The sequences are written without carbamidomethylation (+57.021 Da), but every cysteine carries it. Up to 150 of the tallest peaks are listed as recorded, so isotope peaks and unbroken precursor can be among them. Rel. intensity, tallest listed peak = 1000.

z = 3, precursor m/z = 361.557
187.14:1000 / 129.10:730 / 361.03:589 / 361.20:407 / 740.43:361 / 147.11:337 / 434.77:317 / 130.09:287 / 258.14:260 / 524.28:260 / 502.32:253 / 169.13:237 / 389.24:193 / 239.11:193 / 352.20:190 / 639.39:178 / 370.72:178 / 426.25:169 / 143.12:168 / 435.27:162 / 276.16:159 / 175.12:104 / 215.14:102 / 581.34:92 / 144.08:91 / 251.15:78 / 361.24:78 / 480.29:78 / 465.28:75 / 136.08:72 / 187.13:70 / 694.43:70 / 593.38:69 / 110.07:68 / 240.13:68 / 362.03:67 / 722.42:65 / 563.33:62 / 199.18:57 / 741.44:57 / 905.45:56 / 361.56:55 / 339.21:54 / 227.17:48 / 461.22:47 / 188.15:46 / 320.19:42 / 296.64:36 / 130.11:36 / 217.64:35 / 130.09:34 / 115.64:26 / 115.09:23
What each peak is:
y1	147.11
y2	276.16
y3	389.24
y4	502.32
y5	639.39
y5^2+	320.19
y6	740.43
y6^2+	370.72
y7^2+	434.77
b2	215.14
b5	581.34
b6	694.43
y1-H2O	129.10
y1-NH3	130.09
y2-H2O	258.14
y6-H2O	722.42
y7-NH3^2+	426.25
b5-H2O	563.33
a2	187.14
p^3+	361.56
internal LI-CO	199.18
internal LI	227.17
internal TH	239.11
internal HL	251.15
internal THL	352.20
internal THLI	465.28
internal LKTH	480.29
Imm-H	110.07
y1-H2O isotope	130.11
a2 isotope	188.15
y7^2+ isotope	435.27
y6 isotope	741.44
Plausible peptides:
* TLKTHLIEK - firm, 99%
Modified residues: none; Elemental formula: C49H87N13O14; Theoretical neutral mass: 1081.6495 Da; Species: Homo sapiens; Measured neutral mass: 1081.649 Da; Stretches of unproven order: T1-L2

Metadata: The sample was obtained from Homo sapiens. Digestion: trypsin. The spectra were recorded with HCD fragmentation.